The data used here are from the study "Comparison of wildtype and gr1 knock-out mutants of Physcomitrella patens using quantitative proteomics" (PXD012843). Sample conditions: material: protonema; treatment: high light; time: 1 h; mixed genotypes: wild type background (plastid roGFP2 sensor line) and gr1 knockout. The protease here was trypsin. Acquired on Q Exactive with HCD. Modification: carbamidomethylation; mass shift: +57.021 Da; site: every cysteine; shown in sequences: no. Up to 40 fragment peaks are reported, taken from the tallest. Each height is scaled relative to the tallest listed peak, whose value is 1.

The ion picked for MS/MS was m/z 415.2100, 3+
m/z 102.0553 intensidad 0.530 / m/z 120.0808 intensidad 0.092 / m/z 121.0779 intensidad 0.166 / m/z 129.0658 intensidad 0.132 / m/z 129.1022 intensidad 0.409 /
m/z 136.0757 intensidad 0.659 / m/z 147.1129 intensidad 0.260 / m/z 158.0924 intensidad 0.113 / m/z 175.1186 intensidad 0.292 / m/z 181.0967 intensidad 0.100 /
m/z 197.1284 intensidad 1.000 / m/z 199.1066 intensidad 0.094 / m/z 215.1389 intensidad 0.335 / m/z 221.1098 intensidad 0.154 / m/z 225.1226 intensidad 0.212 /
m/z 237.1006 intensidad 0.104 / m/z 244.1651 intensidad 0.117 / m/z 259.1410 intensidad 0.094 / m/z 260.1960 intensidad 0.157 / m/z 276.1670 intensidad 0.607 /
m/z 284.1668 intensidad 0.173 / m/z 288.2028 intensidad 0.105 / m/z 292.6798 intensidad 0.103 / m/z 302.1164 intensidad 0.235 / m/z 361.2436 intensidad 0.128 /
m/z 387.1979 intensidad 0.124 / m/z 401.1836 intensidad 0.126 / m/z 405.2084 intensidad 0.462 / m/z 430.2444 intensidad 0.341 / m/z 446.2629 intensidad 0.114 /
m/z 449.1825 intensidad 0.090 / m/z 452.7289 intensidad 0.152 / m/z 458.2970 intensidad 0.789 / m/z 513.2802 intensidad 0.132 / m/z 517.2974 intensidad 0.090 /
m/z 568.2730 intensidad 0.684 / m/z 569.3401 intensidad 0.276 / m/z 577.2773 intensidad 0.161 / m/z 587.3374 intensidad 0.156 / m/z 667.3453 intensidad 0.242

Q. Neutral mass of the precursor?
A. 1242.608 Da, where the mass equals 3 times (m/z − 1.00728).

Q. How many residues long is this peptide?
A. Residues: 10.

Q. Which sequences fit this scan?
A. KFPGM(+15.99)VYETR
Certainty: 99%

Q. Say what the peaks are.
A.
  102.0553 imm E
  120.0808 imm F
  136.0757 imm Y
  158.0924 y1-NH3
  175.1186 y1
  259.1410 b2-NH3
  276.1670 b2
  302.1164 PGM(+15.99) internal
  387.1979 y3-H2O
  401.1836 PGM(+15.99)V internal
  405.2084 y3
  430.2444 b4
  449.1825 FPGM(+15.99) internal
  513.2802 b5-CH4SO
  568.2730 y4
  577.2773 b5
  667.3453 y5

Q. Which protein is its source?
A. Lipoxygenase (LOC112292817, A4ZFY7), residues 308 to 317 (shared; other genes: 3).

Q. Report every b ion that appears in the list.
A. b2, b4 and b5.

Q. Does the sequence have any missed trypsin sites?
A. Yes, 1: after K1.